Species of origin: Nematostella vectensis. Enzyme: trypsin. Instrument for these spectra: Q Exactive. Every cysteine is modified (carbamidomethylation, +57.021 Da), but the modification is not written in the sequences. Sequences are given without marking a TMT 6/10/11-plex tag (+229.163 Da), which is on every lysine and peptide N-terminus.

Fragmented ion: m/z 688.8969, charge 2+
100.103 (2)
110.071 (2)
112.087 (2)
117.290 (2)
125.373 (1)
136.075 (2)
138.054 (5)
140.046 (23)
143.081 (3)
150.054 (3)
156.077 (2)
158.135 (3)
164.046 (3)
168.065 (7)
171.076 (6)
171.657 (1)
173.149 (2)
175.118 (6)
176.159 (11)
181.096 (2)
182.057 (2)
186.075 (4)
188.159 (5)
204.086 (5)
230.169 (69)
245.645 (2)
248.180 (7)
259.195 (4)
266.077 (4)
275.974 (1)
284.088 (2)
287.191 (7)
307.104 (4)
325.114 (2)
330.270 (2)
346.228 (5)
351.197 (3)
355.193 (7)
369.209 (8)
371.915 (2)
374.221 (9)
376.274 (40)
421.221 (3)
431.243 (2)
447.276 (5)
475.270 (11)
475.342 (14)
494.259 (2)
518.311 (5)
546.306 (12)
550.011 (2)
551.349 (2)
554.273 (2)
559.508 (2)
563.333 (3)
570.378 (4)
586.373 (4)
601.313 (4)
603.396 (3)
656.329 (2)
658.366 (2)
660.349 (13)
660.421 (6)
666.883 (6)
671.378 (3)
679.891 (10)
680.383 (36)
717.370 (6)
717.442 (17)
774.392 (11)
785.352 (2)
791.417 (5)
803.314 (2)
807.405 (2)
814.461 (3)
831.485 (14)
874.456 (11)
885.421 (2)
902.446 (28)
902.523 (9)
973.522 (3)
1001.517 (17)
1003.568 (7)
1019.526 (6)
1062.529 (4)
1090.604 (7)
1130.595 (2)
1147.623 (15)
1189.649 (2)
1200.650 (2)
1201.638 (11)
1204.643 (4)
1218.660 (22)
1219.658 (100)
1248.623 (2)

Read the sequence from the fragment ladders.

The precursor at m/z 688.8969 with charge 2+ has a neutral mass of 1375.779 Da.

y series, reading in from the C-terminus, initial value water plus a proton (19.018):
y1 376.274: +357.256 = K(+229.16)
y2 475.342: +99.068 = V
y3 603.396: +128.054 = Q
y4 660.421: +57.025 = G
y5 717.442: +57.021 = G
y6 831.485: +114.043 = N
y7 902.523: +71.038 = A
y8 1003.568: +101.045 = T
y9 1090.604: +87.036 = S
Whole peptide (MH+) minus the last y ion: 286.18 = G with the terminal +229.16

b series (read from the N-terminus; start 1.007, a proton):
b1 287.191: +286.184 = G with the terminal +229.16
b2 374.221: +87.030 = S
b3 475.270: +101.049 = T
b4 546.306: +71.036 = A
b5 660.349: +114.043 = N
b6 717.370: +57.021 = G
b7 774.392: +57.022 = G
b8 902.446: +128.054 = Q
b9 1001.517: +99.071 = V
From the end of the b ladder to the whole peptide (MH+, less water): 357.26 = K(+229.16)

We match the spectrum to GSTANGGQVK, calculated mass 1375.783 Da.

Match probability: 99%
Peak identities: 230.169 intact tag; 259.195 a1; 287.191 b1; 346.228 a2; 374.221 b2; 376.274 y1; 447.276 a3; 475.270 b3; 475.342 y2; 518.311 a4; 546.306 b4; 586.373 y3-NH3; 603.396 y3; 660.349 b5; 660.421 y4; 679.891 parent-H2O++; 680.383 parent-NH3++; 717.370 b6; 717.442 y5; 774.392 b7; 814.461 y6-NH3; 831.485 y6; 874.456 a8; 885.421 b8-NH3; 902.446 b8; 902.523 y7; 973.522 a9; 1001.517 b9; 1003.568 y8; 1090.604 y9